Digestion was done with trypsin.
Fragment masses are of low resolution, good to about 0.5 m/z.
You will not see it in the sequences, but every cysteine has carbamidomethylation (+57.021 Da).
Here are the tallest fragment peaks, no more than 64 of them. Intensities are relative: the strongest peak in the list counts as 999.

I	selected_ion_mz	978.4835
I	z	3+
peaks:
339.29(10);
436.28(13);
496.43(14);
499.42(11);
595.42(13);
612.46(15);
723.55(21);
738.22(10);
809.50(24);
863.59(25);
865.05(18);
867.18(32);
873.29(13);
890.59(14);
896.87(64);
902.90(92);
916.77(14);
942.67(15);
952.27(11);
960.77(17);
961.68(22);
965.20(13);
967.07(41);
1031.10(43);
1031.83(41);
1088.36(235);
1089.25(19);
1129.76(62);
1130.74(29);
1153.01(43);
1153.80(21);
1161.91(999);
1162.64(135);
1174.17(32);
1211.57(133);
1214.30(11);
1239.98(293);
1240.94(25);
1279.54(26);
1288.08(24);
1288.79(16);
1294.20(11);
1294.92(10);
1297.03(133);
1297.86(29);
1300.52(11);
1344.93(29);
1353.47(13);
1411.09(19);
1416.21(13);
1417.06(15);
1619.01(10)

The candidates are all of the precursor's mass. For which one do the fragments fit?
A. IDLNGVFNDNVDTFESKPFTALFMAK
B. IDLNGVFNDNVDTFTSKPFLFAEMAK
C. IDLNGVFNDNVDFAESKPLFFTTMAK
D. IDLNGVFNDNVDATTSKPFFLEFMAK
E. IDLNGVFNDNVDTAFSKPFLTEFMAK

Best fit: D

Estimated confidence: firm, 99%
Assignments:
* 723.55 = y(12)++
* 809.50 = y(14)++
* 867.18 = y(15)++
* 902.90 = b(17)++
* 1031.10 = y(18)++
* 1088.36 = y(19)++
* 1129.76 = y(9)
* 1130.74 = y(9) M+1
* 1161.91 = y(20)++
* 1211.57 = y(21)++
* 1239.98 = y(22)++
* 1297.03 = y(23)++